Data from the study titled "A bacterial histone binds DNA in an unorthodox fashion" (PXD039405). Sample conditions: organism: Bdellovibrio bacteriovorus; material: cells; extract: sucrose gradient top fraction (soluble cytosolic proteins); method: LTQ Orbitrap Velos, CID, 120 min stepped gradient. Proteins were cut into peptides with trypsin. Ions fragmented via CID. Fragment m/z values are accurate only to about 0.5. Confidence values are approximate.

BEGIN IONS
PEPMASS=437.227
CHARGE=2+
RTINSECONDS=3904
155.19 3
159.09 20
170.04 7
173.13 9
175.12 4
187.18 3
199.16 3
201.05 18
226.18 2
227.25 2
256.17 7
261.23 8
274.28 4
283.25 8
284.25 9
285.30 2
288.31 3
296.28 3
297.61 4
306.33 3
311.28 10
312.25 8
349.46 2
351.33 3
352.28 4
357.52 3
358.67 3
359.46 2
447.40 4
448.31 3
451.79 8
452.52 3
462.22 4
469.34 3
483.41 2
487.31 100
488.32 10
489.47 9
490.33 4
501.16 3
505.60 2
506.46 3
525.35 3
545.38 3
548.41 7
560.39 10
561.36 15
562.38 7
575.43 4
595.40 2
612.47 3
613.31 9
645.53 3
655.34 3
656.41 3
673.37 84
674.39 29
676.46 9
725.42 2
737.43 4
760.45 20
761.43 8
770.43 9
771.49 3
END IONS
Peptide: LSWPENK, very likely, 90%
PTMs: none | Formula: C40H60N10O12 | Intensity explained: 58% | Observed mass: 872.439 Da
Ion assignments: 261.23 (y2), 487.31 (y4), 673.37 (y5), 760.45 (y6), 201.05 (b2), 613.31 (b5), 469.34 (y4-H2O), 655.34 (y5-H2O), 595.40 (b5-H2O), 173.13 (a2), 159.09 (imm. W), 488.32 (y4 iso1), 674.39 (y5 iso1), 761.43 (y6 iso1)